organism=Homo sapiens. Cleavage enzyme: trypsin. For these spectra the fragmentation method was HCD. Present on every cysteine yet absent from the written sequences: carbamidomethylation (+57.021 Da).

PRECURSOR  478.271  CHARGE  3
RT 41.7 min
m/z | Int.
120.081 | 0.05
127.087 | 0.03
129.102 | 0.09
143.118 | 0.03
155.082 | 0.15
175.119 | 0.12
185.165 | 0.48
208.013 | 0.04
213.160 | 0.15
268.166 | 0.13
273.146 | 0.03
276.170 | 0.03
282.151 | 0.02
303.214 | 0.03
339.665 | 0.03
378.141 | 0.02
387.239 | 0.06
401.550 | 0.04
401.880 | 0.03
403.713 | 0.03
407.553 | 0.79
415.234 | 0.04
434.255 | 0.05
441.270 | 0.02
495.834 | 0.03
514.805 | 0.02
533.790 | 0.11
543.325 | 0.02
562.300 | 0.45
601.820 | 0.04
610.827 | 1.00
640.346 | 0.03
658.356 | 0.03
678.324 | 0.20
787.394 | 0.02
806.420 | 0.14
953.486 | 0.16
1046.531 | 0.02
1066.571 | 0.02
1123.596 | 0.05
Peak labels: 175.119 y1, 303.214 y2, 434.255 y3, 282.151 y4²⁺, 678.324 y5, 339.665 y5²⁺, 806.420 y6, 403.713 y6²⁺, 953.486 y7, 1066.571 y8, 533.790 y8²⁺, 1123.596 y9, 562.300 y9²⁺, 610.827 y10²⁺, 407.553 y10³⁺, 213.160 b2, 273.146 y4-H2O²⁺, 601.820 y10-H2O²⁺, 185.165 a2, 127.087 int(PG-CO), 155.082 int(PG), 268.166 int(PGL), 276.170 int(FK), 415.234 int(PGLF), 543.325 int(PGLFK), 658.356 int(PGLFKD), 120.081 imm F
First choice: LVPGLFKDEMKR (prob. 70%); alternatively LVPGLFKN[Deamidated]EMKR (prob. 20%)
Different peptides fit this precursor.
Neutral mass: 1431.791 Da